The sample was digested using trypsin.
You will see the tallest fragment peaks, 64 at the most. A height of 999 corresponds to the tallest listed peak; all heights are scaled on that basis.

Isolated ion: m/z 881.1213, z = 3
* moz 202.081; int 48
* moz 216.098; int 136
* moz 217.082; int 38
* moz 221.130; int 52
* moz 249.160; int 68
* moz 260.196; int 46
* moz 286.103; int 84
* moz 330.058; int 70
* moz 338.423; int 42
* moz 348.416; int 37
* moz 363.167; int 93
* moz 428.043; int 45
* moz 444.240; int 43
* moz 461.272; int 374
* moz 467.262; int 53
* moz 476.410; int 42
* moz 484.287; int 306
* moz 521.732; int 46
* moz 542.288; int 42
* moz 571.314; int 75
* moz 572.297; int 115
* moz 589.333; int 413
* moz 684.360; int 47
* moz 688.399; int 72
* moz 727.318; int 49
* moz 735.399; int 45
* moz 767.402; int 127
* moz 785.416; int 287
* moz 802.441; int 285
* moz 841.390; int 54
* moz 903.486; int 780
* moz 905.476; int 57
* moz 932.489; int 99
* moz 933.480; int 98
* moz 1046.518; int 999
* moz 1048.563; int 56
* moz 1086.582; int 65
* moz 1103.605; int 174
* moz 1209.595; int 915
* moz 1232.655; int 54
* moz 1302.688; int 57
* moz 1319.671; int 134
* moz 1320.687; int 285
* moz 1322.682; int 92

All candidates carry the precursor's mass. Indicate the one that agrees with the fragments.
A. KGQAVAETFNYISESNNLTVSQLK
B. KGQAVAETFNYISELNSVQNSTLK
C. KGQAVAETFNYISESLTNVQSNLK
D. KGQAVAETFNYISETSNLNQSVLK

Candidate C.

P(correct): 99%
Interpreted peaks: 202.08 -> internal-SN | 216.10 -> internal-TN | 217.08 -> internal-SE | 260.20 -> y(2) | 363.17 -> internal-TFN | 444.24 -> y(4)-NH3 | 461.27 -> y(4) | 467.26 -> b(5)-NH3 | 484.29 -> b(5) | 571.31 -> y(5)-H2O | 572.30 -> y(5)-NH3 | 589.33 -> y(5) | 684.36 -> b(7) | 688.40 -> y(6) | 767.40 -> b(8)-H2O | 785.42 -> b(8) | 802.44 -> y(7) | 903.49 -> y(8) | 932.49 -> b(9) | 1046.52 -> b(10) | 1086.58 -> y(10)-NH3 | 1103.61 -> y(10) | 1209.60 -> b(11) | 1232.66 -> y(11) | 1319.67 -> y(12) | 1322.68 -> b(12)